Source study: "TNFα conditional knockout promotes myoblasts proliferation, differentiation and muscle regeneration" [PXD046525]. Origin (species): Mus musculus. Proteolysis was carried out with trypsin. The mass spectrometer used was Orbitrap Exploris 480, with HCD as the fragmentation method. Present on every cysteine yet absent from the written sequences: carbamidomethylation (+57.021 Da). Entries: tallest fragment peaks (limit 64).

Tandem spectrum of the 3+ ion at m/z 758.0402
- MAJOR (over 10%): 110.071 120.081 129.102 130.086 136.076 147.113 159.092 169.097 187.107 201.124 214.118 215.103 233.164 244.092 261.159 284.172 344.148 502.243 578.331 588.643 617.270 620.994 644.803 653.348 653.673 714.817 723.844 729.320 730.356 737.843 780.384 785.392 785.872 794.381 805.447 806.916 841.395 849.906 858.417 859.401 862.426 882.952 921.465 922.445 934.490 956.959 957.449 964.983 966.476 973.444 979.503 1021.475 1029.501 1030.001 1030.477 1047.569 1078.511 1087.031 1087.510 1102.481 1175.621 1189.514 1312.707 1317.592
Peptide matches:
  VN[Deamidated]ESTQNWHQLENIGNFIK (prob. 98%)
Theoretical neutral mass: 2271.0920 Da
Matched intensity: 40%
Bond coverage: 13 of 18
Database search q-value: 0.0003
Source protein: Calponin-1 (Cnn1, Q08091)
Location: 75-93
Protein's organism: Mus musculus
Precursor neutral mass: 2271.099 Da
Order taken from the database: T5-Q6, N7-W8, N13-I14, N16-I18
Fragment annotation:
H immonium: 110.071
F immonium: 120.081
y1-18: 129.102
y1-17: 130.086
y1: 147.113
W immonium: 159.092
a2: 187.107
b2: 215.103
y4^2: 261.159
b3: 344.148
y5: 578.331
y7: 805.447
y13^2: 806.916
y14-17^2: 862.426
y15^2: 921.465
y8: 934.490
y16^2: 964.983
y17^2: 1029.501
y17^2 iso1: 1030.001
y9: 1047.569
y18-17^2: 1078.511
y18^2: 1087.031
y10: 1175.621
y11: 1312.707